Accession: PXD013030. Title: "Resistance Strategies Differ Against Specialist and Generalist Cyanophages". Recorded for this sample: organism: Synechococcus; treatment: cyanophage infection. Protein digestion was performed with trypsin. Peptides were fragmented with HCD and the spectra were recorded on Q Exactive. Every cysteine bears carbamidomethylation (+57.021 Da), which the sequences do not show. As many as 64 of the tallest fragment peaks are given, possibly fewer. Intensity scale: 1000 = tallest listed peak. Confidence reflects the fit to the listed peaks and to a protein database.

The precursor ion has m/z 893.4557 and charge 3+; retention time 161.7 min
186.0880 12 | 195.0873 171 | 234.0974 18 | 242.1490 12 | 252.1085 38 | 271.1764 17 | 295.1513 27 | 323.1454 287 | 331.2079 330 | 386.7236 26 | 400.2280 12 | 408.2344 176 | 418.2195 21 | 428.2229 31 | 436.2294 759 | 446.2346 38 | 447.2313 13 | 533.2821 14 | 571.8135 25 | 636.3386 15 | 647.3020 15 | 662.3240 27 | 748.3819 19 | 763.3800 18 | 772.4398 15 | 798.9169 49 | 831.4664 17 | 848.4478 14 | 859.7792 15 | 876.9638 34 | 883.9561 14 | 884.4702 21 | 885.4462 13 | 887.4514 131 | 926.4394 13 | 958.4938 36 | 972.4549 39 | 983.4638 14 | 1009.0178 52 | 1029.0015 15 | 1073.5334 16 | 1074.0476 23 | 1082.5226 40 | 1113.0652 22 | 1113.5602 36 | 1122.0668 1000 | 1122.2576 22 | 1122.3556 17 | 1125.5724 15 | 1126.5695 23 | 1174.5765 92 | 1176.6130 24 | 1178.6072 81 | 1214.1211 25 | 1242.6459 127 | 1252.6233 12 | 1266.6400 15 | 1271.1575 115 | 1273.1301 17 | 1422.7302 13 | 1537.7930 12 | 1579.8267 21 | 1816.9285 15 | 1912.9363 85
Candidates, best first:
* HGGAIPETYGVPVEEIQEGIRN[+0.9840]GVR (confident)
Elemental formula: C116H184N34O39
Theoretical neutral mass: 2677.3460 Da
Share of listed intensity explained: 89%
Backbone bonds with an ion: 17 of 24
Ions assigned: y3 at 331.2079, y4 at 446.2346, y7 at 772.4398, y7(2+) at 386.7236, y10(2+) at 571.8135, y11(2+) at 636.3386, y14(2+) at 798.9169, y15(2+) at 848.4478, y16(2+) at 876.9638, y17(2+) at 958.4938, y18(2+) at 1009.0178, y19(2+) at 1073.5334, y20(2+) at 1122.0668, y21(2+) at 1178.6072, y22(2+) at 1214.1211, y23(2+) at 1242.6459, y24(2+) at 1271.1575, b2 at 195.0873, b3 at 252.1085, b4 at 323.1454, b5 at 436.2294, b6 at 533.2821, b7 at 662.3240, b9 at 926.4394, b10 at 983.4638, b11 at 1082.5226, b22(2+) at 1174.5765, b24(2+) at 1252.6233, y4-18 at 428.2229, y20-18(2+) at 1113.0652, y20-17(2+) at 1113.5602, b3-18 at 234.0974, b5-18 at 418.2195, a4 at 295.1513, a5 at 408.2344, precursor-18(3+) at 887.4514, internal GGA at 186.0880, internal IQ at 242.1490, internal PETYGV at 647.3020